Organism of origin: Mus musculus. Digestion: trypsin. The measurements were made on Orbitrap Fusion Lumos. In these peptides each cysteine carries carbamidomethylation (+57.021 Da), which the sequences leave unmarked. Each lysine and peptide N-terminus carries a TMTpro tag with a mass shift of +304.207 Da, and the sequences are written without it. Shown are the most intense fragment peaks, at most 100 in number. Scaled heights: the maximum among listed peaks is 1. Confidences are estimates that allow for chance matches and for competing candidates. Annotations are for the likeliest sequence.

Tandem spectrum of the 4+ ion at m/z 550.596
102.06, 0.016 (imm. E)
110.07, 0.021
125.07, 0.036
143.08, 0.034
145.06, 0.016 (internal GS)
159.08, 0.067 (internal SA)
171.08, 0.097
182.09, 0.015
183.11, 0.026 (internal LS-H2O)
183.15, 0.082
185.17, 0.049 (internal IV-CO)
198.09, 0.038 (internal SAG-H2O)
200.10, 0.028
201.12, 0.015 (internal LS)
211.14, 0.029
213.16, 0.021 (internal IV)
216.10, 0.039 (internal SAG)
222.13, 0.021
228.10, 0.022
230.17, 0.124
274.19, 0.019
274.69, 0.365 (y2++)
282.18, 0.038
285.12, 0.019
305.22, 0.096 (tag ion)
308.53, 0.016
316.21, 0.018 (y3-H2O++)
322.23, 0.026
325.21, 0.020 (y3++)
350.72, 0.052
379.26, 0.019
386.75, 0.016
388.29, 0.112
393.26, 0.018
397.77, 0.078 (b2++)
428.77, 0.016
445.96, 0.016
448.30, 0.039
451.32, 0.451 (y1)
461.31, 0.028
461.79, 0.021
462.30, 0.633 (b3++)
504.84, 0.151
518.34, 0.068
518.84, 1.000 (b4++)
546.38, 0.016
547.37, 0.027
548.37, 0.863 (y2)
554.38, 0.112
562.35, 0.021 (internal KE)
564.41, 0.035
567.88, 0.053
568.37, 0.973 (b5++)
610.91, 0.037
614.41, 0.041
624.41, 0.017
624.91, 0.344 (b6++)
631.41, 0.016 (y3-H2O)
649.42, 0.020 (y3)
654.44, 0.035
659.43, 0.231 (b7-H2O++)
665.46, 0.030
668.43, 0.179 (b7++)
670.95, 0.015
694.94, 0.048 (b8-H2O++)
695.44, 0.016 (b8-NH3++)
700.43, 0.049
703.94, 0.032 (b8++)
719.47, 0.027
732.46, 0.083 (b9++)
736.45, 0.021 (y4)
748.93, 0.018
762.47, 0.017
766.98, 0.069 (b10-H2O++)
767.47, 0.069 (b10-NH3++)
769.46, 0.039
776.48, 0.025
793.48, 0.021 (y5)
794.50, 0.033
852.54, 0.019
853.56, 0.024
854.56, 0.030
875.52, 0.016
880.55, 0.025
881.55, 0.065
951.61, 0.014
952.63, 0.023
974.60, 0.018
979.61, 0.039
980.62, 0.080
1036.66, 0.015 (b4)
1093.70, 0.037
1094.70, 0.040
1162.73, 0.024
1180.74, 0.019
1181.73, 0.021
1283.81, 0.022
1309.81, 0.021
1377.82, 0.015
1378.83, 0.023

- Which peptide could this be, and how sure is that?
  GKEIVLSAGSTPK
Certainty: almost certain
Competing matches: none close

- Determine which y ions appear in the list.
  y1, y2, y3, y4 and y5.

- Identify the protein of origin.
  Cytoplasmic dynein 1 heavy chain 1 (Dync1h1, Q9JHU4), residues 3909 to 3921.

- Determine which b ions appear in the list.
  b2, b3, b4, b5, b6, b7, b8 and b9.

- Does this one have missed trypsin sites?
  Number missed: 1, directly after K2.